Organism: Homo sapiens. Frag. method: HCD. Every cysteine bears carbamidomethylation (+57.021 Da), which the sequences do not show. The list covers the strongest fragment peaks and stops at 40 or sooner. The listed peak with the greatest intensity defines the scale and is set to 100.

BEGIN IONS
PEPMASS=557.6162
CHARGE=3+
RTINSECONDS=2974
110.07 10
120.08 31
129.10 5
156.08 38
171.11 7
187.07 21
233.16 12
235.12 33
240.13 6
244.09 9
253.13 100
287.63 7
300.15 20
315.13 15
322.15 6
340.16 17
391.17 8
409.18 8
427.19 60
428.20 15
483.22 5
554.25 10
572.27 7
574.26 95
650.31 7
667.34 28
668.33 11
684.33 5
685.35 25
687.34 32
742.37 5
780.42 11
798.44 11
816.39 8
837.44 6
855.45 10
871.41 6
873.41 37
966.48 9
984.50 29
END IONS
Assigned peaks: y1 at 156.08, y2 at 253.13, y3 at 340.16, y4 at 427.19, y5 at 574.26, y5^2 at 287.63, y6 at 687.34, y7 at 816.39, y8 at 873.41, b5 at 572.27, b6 at 685.35, b7 at 798.44, b8 at 855.45, b9 at 984.50, y2-H2O at 235.12, y3-H2O at 322.15, y4-H2O at 409.18, y8-H2O^2 at 428.20, b2-H2O at 240.13, b4-H2O at 483.22, b5-H2O at 554.25, b6-H2O at 667.34, b7-H2O at 780.42, b8-H2O at 837.44, b9-H2O at 966.48, int(LG) at 171.11, int(GE) at 187.07, int(NE) at 244.09, int(LGE) at 300.15, int(NEA) at 315.13, imm(H) at 110.07, imm(F) at 120.08
Matches: {"EKNEALLGELFSSPH": "almost certain"}
Elemental formula: C74H115N19O25
Theoretical neutral mass: 1669.8312 Da
Precursor error: -2.6 ppm
Backbone bonds with an ion: 10 of 14
From protein: HAUS augmin-like complex subunit 7 (HAUS7, Q99871)
Protein positions: 159-173